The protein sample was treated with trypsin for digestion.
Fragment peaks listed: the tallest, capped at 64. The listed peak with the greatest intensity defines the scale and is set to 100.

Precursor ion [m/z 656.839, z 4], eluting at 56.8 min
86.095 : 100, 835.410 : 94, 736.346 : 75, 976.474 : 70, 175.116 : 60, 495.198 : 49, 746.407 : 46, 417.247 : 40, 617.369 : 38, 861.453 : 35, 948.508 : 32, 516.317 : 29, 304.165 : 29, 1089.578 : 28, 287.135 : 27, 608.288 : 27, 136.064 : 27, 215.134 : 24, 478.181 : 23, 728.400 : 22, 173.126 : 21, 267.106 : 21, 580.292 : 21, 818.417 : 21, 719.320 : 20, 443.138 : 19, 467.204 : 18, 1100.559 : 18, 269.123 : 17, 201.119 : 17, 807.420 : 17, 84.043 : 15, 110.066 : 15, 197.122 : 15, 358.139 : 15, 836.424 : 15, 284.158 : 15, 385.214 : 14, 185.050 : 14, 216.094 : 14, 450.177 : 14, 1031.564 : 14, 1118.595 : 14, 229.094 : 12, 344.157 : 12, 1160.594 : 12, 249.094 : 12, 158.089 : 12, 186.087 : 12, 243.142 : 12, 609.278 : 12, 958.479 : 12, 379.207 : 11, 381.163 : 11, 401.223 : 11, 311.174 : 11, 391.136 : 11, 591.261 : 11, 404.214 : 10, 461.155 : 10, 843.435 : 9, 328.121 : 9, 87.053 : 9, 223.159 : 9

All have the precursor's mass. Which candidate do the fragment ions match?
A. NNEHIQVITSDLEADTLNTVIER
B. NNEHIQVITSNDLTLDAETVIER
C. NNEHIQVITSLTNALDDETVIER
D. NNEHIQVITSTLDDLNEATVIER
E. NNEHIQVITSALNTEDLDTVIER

NNEHIQVITSLTNALDDETVIER, candidate C.

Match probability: 99%
Annotated peaks:
ion	m/z
imm(E-H2O)	84.043
imm(L/I)	86.095
a1	87.053
y1-NH3	158.089
y1	175.116
int NA	186.087
b2	229.094
y2-NH3	287.135
y2	304.165
b3	358.139
y3	417.247
int DDET	461.155
a4	467.204
b4-NH3	478.181
b4	495.198
y4	516.317
a5	580.292
b5-NH3	591.261
b5	608.288
y5	617.369
b6-NH3	719.320
y6-H2O	728.400
b6	736.346
y6	746.407
a7	807.420
b7-NH3	818.417
b7	835.410
b7 iso1	836.424
y7-H2O	843.435
y7	861.453
b8	948.508
y8-H2O	958.479
y8	976.474
b9-H2O	1031.564
y9	1089.578
b10-H2O	1118.595
y10	1160.594